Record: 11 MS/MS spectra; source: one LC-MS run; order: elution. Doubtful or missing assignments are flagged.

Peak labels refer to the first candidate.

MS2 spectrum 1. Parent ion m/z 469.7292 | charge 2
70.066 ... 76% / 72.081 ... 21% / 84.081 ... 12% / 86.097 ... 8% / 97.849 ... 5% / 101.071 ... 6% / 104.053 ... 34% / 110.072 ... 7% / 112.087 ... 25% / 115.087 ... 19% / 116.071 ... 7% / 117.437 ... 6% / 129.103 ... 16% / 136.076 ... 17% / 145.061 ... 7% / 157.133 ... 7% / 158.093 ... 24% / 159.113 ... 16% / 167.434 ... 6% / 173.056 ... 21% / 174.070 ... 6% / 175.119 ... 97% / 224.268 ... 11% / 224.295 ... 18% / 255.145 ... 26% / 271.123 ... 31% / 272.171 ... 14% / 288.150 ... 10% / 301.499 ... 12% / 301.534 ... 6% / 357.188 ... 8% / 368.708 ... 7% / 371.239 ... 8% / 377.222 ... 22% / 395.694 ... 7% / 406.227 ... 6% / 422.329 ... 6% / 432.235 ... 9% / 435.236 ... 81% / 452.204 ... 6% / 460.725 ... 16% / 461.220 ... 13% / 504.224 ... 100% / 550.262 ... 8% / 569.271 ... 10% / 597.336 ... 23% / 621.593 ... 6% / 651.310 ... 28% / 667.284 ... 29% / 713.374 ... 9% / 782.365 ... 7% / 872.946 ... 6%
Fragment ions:
175.119 y1 +R
272.171 y2 +P
435.236 y3 +Y
550.262 y4 +D
651.310 y5 +T
288.150 b2 +MR
504.224 b4 +TD
667.284 b5 +Y
158.093 y1-NH3
255.145 y2-NH3
395.694 y6-NH3^2
271.123 b2-NH3
460.725 prec-H2O^2
461.220 prec-NH3^2
70.066 imm. P
104.053 imm. M
112.087 imm. R-NH3
136.076 imm. Y
Hits:
1. MRTDYPR - 0.99
Residues whose order the peaks leave open: M1-R2

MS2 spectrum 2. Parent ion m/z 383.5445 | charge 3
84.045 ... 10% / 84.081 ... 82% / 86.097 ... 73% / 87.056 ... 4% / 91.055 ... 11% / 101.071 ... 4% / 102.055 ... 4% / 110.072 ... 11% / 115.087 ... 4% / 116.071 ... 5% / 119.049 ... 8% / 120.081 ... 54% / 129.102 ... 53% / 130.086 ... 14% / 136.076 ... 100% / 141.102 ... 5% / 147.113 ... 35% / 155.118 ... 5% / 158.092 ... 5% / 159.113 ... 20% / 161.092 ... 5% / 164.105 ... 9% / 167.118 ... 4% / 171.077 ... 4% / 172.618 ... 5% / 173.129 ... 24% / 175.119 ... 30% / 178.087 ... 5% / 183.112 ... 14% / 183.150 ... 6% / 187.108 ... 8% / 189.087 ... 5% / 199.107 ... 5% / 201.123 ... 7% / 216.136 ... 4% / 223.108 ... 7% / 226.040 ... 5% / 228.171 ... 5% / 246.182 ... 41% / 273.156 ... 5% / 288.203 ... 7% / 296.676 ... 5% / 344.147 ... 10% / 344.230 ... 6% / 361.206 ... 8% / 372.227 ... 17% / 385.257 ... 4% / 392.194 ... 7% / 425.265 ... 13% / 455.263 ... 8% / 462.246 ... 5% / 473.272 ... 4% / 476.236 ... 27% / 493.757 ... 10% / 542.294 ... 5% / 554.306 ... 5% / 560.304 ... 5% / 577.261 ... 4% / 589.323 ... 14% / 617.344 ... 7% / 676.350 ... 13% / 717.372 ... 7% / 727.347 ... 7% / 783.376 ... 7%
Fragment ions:
147.113 y1 +K
246.182 y2 +V
361.206 y3 +D
476.236 y4 +D
589.323 y5 +L
676.350 y6 +S
216.136 b2 +KS
273.156 b3 +G
372.227 b4 +V
473.272 b5 +T
560.304 b6 +S
129.102 y1-H2O
130.086 y1-NH3
228.171 y2-H2O
199.107 b2-NH3
455.263 b5-H2O
542.294 b6-H2O
344.230 a4
344.147 internal LDD
84.081 imm. K-NH3
86.097 imm. L/I
Hits:
1. KSGVTSLDDVK - 0.99
Residues whose order the peaks leave open: K1-S2

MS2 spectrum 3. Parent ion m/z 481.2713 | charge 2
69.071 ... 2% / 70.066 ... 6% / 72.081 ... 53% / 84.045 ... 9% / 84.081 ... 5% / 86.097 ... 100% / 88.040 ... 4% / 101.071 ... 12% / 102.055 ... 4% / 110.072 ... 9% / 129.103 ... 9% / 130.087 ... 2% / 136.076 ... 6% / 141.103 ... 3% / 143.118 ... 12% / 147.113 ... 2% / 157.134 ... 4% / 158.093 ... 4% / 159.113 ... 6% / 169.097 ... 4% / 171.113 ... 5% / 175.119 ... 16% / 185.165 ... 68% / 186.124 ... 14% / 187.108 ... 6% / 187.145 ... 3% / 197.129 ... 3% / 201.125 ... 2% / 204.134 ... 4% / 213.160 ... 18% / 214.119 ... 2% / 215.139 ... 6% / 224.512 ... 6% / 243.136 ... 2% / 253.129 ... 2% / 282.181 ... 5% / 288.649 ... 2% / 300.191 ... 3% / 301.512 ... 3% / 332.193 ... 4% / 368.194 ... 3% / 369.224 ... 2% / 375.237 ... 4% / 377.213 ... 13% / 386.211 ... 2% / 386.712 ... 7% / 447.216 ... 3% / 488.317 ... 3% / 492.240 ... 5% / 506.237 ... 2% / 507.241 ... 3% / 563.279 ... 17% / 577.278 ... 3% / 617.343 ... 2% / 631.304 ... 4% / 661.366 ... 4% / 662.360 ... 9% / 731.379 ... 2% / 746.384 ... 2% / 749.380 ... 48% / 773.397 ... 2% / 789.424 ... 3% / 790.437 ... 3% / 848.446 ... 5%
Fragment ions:
175.119 y1 +R
377.213 y3 +TT
492.240 y4 +D
563.279 y5 +A
749.380 y7 +SV
848.446 y8 +V
213.160 b2 +IV
300.191 b3 +S
158.093 y1-NH3
282.181 b3-H2O
185.165 a2
143.118 internal VA-CO
159.113 internal VS-CO
169.097 internal VS-H2O
171.113 internal VA
187.108 internal VS
72.081 imm. V
86.097 imm. L/I
88.040 imm. D
Hits:
1. IVSVADTTR - 0.99
Residues whose order the peaks leave open: none

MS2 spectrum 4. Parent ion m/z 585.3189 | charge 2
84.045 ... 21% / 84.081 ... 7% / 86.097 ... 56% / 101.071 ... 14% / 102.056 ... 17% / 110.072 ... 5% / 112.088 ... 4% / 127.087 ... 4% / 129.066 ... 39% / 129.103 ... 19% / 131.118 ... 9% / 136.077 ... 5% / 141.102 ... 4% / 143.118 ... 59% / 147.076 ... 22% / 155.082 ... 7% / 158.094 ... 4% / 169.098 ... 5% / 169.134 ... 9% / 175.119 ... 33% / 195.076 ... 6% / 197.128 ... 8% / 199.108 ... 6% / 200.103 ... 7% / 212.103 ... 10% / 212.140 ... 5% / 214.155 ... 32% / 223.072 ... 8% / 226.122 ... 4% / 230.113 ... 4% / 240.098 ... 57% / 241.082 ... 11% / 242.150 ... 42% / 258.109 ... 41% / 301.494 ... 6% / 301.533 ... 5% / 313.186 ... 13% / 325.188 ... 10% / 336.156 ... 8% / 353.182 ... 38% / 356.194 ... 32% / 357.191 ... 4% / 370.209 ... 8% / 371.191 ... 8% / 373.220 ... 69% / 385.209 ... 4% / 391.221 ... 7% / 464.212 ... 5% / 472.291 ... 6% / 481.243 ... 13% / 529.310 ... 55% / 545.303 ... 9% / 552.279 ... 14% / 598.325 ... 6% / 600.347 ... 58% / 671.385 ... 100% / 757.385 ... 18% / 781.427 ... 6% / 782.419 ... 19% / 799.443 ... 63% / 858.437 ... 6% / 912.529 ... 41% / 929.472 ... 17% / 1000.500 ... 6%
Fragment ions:
175.119 y1 +R
373.220 y3 +PT
472.291 y4 +V
529.310 y5 +G
600.347 y6 +A
671.385 y7 +A
799.443 y8 +Q
912.529 y9 +L
258.109 b2 +EQ
371.191 b3 +L
158.094 y1-NH3
356.194 y3-NH3
781.427 y8-H2O
782.419 y8-NH3
391.221 y8-H2O^2
240.098 b2-H2O
241.082 b2-NH3
353.182 b3-H2O
481.243 b4-H2O
552.279 b5-H2O
102.056 a1
230.113 a2
129.066 internal AG
169.134 internal VP-CO
197.128 internal VP
199.108 internal PT
200.103 internal QA
214.155 internal QL-CO
242.150 internal QL
313.186 internal LQA
325.188 internal AGVP
370.209 internal QLQ
84.045 imm. E-H2O
86.097 imm. L/I
101.071 imm. Q
112.088 imm. R-NH3
Hits:
1. EQLQAAGVPTR - 0.99
Residues whose order the peaks leave open: E1-Q2, P9-T10

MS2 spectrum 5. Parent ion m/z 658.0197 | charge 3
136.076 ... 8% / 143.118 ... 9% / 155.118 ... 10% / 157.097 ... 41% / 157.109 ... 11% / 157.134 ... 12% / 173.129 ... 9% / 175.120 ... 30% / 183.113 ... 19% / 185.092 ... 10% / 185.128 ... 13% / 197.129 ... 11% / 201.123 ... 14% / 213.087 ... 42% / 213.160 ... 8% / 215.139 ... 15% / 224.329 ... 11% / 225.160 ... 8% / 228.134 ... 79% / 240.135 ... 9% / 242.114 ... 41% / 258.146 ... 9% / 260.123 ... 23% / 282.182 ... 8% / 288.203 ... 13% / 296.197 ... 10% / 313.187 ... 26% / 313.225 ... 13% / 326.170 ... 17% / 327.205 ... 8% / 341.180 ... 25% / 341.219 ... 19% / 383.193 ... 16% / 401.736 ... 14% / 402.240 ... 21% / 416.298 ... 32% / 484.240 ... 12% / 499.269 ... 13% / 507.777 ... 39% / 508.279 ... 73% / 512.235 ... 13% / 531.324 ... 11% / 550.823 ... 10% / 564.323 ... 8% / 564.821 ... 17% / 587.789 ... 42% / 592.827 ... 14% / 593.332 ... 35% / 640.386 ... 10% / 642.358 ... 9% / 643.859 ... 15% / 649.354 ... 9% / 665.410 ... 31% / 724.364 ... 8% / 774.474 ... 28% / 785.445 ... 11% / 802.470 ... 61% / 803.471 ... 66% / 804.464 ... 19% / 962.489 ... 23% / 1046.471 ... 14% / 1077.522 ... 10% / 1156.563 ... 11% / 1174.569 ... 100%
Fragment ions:
416.298 y3 +LRK
531.324 y4 +D
962.489 y9
1077.522 y10 +D
1174.569 y11 +P
587.789 y11^2
157.097 b2 +GV
228.134 b3 +A
341.219 b4 +L
1156.563 y11-H2O
313.225 a4
240.135 internal VTG-H2O
242.114 internal TGT-H2O
258.146 internal VTG
260.123 internal TGT
Hits:
1. GVALVTGTVPDGTSADDLRK - 0.90
Residues whose order the peaks leave open: G1-V2, V5-V9, G12-D16, L18-K20

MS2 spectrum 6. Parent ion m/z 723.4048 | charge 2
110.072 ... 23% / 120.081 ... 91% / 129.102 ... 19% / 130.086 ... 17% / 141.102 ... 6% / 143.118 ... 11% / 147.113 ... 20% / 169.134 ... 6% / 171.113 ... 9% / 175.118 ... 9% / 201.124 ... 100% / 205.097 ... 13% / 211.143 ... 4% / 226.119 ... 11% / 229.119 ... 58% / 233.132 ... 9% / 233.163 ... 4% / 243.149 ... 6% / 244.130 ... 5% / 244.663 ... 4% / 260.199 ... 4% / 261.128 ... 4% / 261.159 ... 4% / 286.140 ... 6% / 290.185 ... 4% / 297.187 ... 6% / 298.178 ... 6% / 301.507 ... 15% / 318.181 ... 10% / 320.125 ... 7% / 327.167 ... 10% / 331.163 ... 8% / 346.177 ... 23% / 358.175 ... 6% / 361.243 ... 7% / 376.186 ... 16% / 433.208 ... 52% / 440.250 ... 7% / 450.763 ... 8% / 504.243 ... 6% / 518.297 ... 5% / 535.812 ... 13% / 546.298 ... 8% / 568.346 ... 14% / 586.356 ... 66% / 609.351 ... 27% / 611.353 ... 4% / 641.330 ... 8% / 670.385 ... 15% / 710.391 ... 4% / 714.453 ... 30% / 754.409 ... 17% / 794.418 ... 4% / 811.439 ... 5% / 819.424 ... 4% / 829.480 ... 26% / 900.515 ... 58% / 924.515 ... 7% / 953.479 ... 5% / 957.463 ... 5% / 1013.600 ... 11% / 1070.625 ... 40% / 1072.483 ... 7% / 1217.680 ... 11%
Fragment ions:
147.113 y1 +K
260.199 y2 +I
361.243 y3 +T
586.356 y5 +PQ
714.453 y6 +K
829.480 y7 +D
900.515 y8 +A
450.763 y8^2
1013.600 y9 +I
1070.625 y10 +G
535.812 y10^2
1217.680 y11 +F
609.351 y11^2
229.119 b2 +DL
376.186 b3 +F
433.208 b4 +G
546.298 b5 +I
129.102 y1-H2O
130.086 y1-NH3
568.346 y5-H2O
358.175 b3-H2O
201.124 a2
518.297 a5
143.118 internal GI-CO
171.113 internal GI
205.097 internal FG
226.119 internal PQ
244.130 internal DK
261.159 internal LF
318.181 internal LFG
327.167 internal PQT
440.250 internal PQTI
120.081 imm. F
Hits:
1. DLFGIADKPQTIK - 0.99
Residues whose order the peaks leave open: D1-L2, P9-Q10

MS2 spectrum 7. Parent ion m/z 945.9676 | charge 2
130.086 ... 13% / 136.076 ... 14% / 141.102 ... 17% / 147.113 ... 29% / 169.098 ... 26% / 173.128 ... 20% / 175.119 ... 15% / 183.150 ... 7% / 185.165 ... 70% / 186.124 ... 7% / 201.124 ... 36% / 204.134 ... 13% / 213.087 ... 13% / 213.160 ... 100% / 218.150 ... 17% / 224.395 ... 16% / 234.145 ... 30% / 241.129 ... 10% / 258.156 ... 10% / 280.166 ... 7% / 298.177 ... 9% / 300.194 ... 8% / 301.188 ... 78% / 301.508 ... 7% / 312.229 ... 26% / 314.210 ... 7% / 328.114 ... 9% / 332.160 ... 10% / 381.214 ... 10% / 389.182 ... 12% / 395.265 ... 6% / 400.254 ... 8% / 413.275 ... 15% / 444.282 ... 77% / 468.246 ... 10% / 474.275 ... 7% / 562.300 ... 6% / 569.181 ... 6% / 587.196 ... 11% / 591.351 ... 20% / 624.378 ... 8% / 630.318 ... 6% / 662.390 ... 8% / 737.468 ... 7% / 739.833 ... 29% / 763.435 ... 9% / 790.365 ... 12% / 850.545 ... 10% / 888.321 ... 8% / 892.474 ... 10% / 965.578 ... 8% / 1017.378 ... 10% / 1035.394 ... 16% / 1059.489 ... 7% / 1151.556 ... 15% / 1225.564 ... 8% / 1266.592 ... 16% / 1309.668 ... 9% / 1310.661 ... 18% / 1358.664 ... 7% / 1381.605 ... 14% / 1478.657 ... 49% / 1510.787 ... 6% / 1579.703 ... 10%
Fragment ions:
147.113 y1 +K
234.145 y2 +S
444.282 y4 +PI
591.351 y5 +F
662.390 y6 +A
763.435 y7 +T
892.474 y8 +E
1151.556 y11 +GSD
1266.592 y12 +D
1381.605 y13 +D
1478.657 y14 +P
739.833 y14^2
1579.703 y15 +T
790.365 y15^2
213.160 b2 +IV
312.229 b3 +V
413.275 b4 +T
130.086 y1-NH3
395.265 b4-H2O
185.165 a2
173.128 internal VT-CO
201.124 internal VT
213.087 internal PD
280.166 internal VTP-H2O
298.177 internal VTP
300.194 internal VVT
328.114 internal PDD
587.196 internal PDDGSD
Hits:
1. IVVTPDDGSDETAFPISK - 0.45
2. LVVTPDDGSDETAFPISK - 0.45
I/L variants: identical fragment masses.
Looks chimeric with: TRPAVVLLNDDDLSYAK [z=2] - y2 218.150, b2 258.156, y3 381.214, y4 468.246, b7 737.468, b12 1309.668

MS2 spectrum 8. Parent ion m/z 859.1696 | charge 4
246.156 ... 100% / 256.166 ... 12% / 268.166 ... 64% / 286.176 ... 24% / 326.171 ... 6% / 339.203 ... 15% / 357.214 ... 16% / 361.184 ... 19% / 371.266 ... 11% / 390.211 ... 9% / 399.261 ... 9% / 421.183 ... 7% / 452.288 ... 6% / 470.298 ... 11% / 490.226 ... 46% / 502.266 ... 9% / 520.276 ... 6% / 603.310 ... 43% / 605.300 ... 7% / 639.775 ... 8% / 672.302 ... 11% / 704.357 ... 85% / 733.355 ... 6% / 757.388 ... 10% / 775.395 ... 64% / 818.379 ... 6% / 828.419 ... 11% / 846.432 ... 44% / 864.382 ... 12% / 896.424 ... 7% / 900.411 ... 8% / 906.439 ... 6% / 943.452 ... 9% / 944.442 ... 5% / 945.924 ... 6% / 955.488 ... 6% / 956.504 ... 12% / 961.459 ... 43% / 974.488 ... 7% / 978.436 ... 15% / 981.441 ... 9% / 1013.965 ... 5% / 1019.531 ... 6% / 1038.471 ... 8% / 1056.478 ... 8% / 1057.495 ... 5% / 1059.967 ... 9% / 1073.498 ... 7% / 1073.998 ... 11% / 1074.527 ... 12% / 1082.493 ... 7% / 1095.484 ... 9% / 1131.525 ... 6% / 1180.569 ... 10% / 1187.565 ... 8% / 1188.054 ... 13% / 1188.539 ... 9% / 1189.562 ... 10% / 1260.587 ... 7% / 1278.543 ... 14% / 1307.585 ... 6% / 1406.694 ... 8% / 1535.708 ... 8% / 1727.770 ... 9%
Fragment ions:
246.156 y2 +AR
361.184 y3 +D
490.226 y4 +E
603.310 y5 +L
704.357 y6 +T
775.395 y7 +A
846.432 y8 +A
961.459 y9 +D
1189.562 y11 +DL
1535.708 y15
286.176 b3 +LTA
399.261 b4 +L
470.298 b5 +A
1180.569 b22^2
757.388 y7-H2O
828.419 y8-H2O
943.452 y9-H2O
268.166 b3-H2O
452.288 b5-H2O
371.266 a4
256.166 internal ALA
357.214 internal TALA
421.183 internal PEGH
Hits:
1. LTALAYPEGHPYHHTPIGSMADLDAATLEDAR - 0.90
Residues whose order the peaks leave open: L1-A3, Y6-I17, G18-A21, A31-R32

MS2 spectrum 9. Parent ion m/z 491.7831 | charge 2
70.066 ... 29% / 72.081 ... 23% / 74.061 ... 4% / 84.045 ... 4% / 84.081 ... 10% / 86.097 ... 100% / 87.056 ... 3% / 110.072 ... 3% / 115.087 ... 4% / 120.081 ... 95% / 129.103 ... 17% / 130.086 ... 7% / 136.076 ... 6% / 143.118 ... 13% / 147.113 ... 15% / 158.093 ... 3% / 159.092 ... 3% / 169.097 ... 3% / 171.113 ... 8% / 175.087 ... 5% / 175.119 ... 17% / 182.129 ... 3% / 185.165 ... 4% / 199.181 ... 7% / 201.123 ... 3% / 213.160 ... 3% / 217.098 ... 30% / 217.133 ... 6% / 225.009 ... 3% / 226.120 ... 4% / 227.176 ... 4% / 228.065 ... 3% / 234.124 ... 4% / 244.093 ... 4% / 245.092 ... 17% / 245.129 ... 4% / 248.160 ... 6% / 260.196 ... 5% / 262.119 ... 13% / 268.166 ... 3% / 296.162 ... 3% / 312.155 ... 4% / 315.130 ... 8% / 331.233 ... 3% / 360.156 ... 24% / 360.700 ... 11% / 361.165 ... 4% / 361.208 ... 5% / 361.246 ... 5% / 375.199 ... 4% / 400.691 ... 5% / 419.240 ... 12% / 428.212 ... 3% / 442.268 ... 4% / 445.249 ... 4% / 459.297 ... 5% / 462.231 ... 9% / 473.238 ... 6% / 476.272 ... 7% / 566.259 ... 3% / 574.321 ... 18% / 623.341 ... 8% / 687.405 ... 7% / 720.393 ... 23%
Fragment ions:
147.113 y1 +K
260.196 y2 +L
331.233 y3 +A
459.297 y4 +Q
574.321 y5 +D
687.405 y6 +L
296.162 b3 +(-17.03)-QAL
129.103 y1-H2O
130.086 y1-NH3
442.268 y4-NH3
84.045 a1
268.166 a3
315.130 internal DQA
428.212 internal LDQA
84.081 imm. K-NH3
86.097 imm. L/I
Hits:
1. (-17.03)-QALLDQALK - 0.99
Residues whose order the peaks leave open: Q1-L3
Looks chimeric with: FNPFDLTK [z=2] - y2 248.160, b2 262.119, y3 361.246, y4 476.272, y5 623.341, y6 720.393

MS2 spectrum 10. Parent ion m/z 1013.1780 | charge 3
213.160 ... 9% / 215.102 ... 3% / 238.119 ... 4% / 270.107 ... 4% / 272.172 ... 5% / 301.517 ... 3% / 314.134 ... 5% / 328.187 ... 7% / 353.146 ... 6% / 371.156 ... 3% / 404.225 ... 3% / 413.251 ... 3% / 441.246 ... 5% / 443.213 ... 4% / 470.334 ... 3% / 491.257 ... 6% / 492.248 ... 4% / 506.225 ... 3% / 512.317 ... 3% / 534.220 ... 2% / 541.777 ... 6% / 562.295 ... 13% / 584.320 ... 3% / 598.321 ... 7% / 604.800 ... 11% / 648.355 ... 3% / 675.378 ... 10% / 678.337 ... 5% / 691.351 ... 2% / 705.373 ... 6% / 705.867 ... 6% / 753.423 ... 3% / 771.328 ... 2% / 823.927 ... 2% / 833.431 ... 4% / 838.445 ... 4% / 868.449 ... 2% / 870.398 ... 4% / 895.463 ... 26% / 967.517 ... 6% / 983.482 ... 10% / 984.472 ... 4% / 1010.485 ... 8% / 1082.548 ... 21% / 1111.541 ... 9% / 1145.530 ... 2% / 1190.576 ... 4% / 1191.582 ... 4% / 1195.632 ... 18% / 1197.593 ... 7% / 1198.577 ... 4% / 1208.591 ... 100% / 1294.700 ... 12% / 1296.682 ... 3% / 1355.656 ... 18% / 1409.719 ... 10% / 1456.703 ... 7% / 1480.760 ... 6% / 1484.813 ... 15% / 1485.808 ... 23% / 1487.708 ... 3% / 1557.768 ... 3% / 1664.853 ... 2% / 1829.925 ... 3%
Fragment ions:
404.225 y4
491.257 y5 +S
562.295 y6 +A
675.378 y7 +I
838.445 y8 +Y
895.463 y9 +G
1010.485 y10 +D
1111.541 y11 +T
1208.591 y12 +P
604.800 y12^2
1355.656 y13 +F
678.337 y13^2
1456.703 y14 +T
1557.768 y15 +T
213.160 b2 +LV
328.187 b3 +D
443.213 b4 +D
868.449 b8
983.482 b9 +D
492.248 b9^2
1082.548 b10 +V
541.777 b10^2
1195.632 b11 +L
598.321 b11^2
1294.700 b12 +V
1409.719 b13 +D
705.373 b13^2
1480.760 b14 +A
1829.925 b17 +TTF
1190.576 y12-H2O
1664.853 b16-H2O
833.431 b16-NH3^2
215.102 internal VD
314.134 internal PTD
371.156 internal PTDG
534.220 internal PTDGY
1191.582 y12-H2O M+1
Hits:
1. LVDDPARTDVLVDATTFPTDGYIASSAAR - 0.99
Residues whose order the peaks leave open: L1-V2, P5-T8, S26-R29

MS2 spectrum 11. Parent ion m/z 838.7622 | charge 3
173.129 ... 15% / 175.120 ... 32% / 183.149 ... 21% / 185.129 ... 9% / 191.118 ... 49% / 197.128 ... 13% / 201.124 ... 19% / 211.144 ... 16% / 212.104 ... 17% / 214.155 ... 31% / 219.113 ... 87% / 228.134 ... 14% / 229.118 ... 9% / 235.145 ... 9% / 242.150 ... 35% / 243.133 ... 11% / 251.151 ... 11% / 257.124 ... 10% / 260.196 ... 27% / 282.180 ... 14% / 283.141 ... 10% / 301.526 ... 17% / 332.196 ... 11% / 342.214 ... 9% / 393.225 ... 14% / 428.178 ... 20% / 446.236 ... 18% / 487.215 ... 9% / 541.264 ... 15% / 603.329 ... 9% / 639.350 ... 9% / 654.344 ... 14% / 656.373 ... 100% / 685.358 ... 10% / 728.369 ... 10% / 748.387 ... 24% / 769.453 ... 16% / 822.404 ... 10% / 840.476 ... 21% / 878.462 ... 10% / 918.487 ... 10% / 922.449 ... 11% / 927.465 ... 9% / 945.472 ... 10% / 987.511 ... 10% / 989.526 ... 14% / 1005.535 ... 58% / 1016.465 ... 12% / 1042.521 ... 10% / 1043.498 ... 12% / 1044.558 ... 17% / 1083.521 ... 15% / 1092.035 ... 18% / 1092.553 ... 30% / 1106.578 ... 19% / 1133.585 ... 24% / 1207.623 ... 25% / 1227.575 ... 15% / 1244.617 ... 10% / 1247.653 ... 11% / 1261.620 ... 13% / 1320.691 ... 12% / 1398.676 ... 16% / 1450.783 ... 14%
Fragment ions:
260.196 y2 +IK
748.387 y8
918.487 y10 +GL
989.526 y11 +A
1133.585 y13 +GS
1261.620 y14 +Q
1398.676 y15 +H
878.462 y18^2 +ILM
1043.498 y21^2 +NTD
1092.035 y22^2 +P
219.113 b2 +FA
332.196 b3 +L
1244.617 y14-NH3
927.465 y19-NH3^2
1083.521 y22-NH3^2
191.118 a2
228.134 internal GLG
242.150 internal AGL
282.180 internal ALP
428.178 internal PNTD
541.264 internal PNTDI
654.344 internal PNTDIL
Hits:
1. FALPNTDILMHQGSAGLGGTASDIK - 0.90
Residues whose order the peaks leave open: F1-A2, N5-D7, I8-M10, G13-S14, G16-L17, G18-D23, I24-K25

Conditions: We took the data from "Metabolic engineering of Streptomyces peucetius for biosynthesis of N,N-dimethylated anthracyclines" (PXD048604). The sample material stems from Streptomyces peucetius subsp. caesius. Protease used: trypsin. The instrument was Q Exactive HF, and the fragmentation method was HCD.